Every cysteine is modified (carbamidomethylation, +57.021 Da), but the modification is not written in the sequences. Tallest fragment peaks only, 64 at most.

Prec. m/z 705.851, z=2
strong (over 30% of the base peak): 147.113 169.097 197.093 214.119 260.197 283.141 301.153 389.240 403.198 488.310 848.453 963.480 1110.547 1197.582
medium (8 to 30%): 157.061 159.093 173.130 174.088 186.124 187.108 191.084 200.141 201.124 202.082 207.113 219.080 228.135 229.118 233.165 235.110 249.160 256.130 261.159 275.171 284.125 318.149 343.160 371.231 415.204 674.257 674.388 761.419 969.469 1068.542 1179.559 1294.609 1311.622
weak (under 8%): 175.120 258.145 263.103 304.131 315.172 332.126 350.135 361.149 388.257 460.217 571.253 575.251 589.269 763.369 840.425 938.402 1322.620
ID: VNSFDSSWVELK, very strong, 99%
Theoretical neutral mass: 1409.6827 Da | Intensity explained: 72% | Bonds covered: 11 of 11 | Neutral mass: 1409.687 Da | Stretches of unproven order: none
Ions assigned: {"147.11": "y1", "260.20": "y2", "389.24": "y3", "488.31": "y4", "674.39": "y5", "761.42": "y6", "848.45": "y7", "963.48": "y8", "1110.55": "y9", "1197.58": "y10", "1311.62": "y11", "214.12": "b2", "301.15": "b3", "371.23": "y3-H2O", "1294.61": "y11-NH3", "197.09": "b2-NH3", "283.14": "b3-H2O", "284.13": "b3-NH3", "186.12": "a2", "174.09": "internal-NS-CO", "201.12": "internal-VE-CO", "202.08": "internal-NS", "207.11": "internal-SF-CO", "229.12": "internal-VE", "235.11": "internal-SF", "263.10": "internal-FD", "332.13": "internal-SFD-H2O", "350.14": "internal-SFD", "361.15": "internal-SSW", "460.22": "internal-SSWV", "159.09": "W immonium"}

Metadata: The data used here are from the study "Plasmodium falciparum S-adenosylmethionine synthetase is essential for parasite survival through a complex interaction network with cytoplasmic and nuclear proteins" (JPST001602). The sample: organism: Plasmodium falciparum; strain: NF54; extract: streptavidin pull-down of biotinylated proteins; method: nanoLC-MS/MS Orbitrap Exploris 480 DDA positive mode. Digest: trypsin. Peptide fragmentation: HCD.